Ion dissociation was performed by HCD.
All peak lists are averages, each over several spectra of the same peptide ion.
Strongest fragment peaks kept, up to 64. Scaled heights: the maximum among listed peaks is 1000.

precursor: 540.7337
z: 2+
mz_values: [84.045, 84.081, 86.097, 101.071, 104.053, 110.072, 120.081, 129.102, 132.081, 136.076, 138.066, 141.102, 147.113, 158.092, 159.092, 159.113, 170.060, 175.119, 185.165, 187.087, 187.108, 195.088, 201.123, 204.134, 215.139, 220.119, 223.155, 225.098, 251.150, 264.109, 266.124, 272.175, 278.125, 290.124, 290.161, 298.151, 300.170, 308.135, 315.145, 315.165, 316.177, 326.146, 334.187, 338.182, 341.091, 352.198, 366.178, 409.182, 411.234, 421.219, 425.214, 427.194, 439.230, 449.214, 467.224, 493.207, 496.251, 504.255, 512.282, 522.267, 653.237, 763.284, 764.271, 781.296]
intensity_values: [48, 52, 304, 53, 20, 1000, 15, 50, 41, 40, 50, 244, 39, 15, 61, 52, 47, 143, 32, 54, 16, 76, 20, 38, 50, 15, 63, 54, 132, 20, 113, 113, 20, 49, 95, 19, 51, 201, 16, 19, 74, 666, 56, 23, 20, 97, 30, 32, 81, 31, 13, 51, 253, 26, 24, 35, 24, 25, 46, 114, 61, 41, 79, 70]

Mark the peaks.
y1 at 147.11; y2 at 204.13; y4 at 493.21; y5 at 653.24; y6 at 781.30; b2 at 300.17; y1-H2O at 129.10; y2-NH3 at 187.11; y3-H2O at 315.17; y6-H2O at 763.28; y6-NH3 at 764.27; a2 at 272.18; E-H2O immonium at 84.05; K-NH3 immonium at 84.08; L/I immonium at 86.10; Q immonium at 101.07; W immonium at 159.09

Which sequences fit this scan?
LWQC(cam)C(cam)EGK (99%)